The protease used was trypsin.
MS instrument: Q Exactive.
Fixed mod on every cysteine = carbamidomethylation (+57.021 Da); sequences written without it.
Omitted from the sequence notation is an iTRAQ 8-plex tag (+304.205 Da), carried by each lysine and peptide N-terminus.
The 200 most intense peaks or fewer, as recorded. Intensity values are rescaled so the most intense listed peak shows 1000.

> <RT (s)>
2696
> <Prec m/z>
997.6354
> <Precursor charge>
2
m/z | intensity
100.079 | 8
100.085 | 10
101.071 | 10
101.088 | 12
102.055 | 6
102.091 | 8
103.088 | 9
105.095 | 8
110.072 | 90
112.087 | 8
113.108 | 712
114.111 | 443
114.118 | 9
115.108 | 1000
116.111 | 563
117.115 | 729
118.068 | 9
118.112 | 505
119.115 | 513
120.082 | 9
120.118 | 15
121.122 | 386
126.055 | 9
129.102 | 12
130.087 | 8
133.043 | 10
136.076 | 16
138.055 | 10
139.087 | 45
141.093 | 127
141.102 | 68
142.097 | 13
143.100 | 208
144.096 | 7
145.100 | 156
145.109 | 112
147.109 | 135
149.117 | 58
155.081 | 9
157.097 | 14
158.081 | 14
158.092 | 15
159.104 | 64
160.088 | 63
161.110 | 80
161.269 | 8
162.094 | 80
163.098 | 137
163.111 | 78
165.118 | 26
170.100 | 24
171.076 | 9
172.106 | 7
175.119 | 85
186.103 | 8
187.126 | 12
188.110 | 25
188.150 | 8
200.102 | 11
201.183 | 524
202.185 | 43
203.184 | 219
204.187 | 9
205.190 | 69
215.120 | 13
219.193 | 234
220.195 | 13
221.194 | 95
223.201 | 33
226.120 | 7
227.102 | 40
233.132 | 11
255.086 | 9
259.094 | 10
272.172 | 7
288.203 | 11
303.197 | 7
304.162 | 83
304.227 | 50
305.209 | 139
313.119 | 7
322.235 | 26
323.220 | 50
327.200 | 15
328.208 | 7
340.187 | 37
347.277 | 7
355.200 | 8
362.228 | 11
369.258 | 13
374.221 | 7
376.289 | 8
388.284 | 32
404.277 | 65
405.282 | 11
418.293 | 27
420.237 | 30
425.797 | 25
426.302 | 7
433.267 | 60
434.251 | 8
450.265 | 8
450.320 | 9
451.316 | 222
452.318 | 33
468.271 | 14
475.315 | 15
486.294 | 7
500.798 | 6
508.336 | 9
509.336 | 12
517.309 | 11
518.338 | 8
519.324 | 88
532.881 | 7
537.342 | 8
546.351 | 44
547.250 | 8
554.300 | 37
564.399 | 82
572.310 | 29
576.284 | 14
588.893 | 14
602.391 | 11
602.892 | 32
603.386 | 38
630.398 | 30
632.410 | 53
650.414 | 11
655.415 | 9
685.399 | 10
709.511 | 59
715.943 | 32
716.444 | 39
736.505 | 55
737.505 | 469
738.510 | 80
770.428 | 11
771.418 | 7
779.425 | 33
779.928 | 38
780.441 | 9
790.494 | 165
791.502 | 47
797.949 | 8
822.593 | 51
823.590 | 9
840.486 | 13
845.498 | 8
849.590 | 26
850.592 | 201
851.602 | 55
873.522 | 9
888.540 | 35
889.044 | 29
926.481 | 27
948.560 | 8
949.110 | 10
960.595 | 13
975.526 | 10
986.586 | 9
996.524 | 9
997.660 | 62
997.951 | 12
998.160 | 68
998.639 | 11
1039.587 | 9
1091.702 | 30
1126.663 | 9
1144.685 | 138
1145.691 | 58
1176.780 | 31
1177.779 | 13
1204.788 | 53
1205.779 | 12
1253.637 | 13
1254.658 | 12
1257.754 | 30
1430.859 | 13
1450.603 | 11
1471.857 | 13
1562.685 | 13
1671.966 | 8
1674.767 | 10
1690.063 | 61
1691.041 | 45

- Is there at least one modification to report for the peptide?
  Negative.

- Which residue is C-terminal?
  Lysine [K].

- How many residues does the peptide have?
  10 residues in total.

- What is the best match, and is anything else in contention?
  KIPSGLPELK
Confidence: secure

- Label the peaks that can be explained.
  102.06  imm(E)
113.11  tag reporter
114.11  tag reporter
114.12  tag reporter
115.11  tag reporter
116.11  tag reporter
117.12  tag reporter
118.11  tag reporter
119.12  tag reporter
120.12  tag reporter
121.12  tag reporter
305.21  cleaved tag
340.19  LPE internal
451.32  y1
452.32  y1 iso1
537.34  b5-H2O^2+
546.35  b5^2+
564.40  y2
602.89  b6^2+
709.51  a1
715.94  b8^2+
716.44  b8^2+ iso1
737.51  b1
738.51  b1 iso1
790.49  y4
791.50  y4 iso1
822.59  a2
823.59  a2 iso1
850.59  b2
851.60  b2 iso1
960.60  y6
1091.70  b5
1126.66  y8-H2O
1144.69  y8
1145.69  y8 iso1
1176.78  a6
1177.78  a6 iso1
1204.79  b6
1257.75  y9
1430.86  b8